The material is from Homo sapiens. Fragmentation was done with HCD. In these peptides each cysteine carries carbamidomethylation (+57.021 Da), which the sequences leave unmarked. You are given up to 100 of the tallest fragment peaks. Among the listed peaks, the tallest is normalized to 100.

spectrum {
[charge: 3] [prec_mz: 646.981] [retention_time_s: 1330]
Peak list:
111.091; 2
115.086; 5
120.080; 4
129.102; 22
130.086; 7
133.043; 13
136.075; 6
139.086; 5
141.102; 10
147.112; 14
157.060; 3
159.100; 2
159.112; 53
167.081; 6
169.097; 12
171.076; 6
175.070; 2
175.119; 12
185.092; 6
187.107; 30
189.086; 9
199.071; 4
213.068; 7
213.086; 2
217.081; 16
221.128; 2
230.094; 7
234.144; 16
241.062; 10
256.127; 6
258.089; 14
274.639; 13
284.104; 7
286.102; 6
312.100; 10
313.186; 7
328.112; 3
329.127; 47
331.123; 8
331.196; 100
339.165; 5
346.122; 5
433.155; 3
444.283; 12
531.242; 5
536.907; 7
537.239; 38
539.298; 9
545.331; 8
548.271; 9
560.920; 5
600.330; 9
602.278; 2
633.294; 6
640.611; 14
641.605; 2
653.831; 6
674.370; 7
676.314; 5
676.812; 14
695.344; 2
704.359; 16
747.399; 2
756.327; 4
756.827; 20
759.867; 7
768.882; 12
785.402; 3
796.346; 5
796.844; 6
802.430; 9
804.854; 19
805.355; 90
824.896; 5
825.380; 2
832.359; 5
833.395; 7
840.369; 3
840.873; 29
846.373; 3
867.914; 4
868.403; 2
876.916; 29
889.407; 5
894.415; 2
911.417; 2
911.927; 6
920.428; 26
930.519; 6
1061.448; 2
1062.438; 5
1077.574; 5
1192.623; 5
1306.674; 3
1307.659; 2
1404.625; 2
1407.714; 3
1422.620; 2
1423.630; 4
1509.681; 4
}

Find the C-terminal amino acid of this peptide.
Lysine, written K.

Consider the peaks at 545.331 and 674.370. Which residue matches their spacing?
The difference is 129.039, which corresponds to glutamate (E), residue mass 129.043.

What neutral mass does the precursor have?
The m/z less the proton mass (1.00728), all multiplied by 3, is 1937.921 Da.

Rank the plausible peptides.
VSSEETNDFKQETLPSK (confident)

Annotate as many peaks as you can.
F immonium	120.080
y1-H2O	129.102
y1-NH3	130.086
y1	147.112
internal-SS-H2O	157.060
a2	159.112
internal-PS-H2O	167.081
b2-H2O	169.097
internal-SS	175.070
internal-PS	185.092
b2	187.107
internal-SE-CO	189.086
internal-SE-H2O	199.071
internal-SE	217.081
y2	234.144
b3-H2O	256.127
y3-H2O	313.186
internal-SEE-H2O	328.112
internal-TND	331.123
y3	331.196
internal-SEE	346.122
internal-SSEE	433.155
y4	444.283
y9 2+	539.298
y5	545.331
b11 2+	633.294
y11 2+	653.831
y6	674.370
y12-H2O 2+	695.344
y12 2+	704.359
y13-H2O 2+	759.867
y13 2+	768.882
y7-NH3	785.402
b14-NH3 2+	796.346
b14-NH3 2+ 13C	796.844
y7	802.430
y14-NH3 2+	824.896
y14 2+	833.395
y15-H2O 2+	867.914
y15-NH3 2+	868.403
y15 2+	876.916
y16-H2O 2+	911.417
y16-NH3 2+	911.927
y16 2+	920.428
y8	930.519
y9	1077.574
y10	1192.623
y11	1306.674
y12	1407.714

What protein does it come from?
Osteopontin (SPP1, P10451), residues 61 to 77.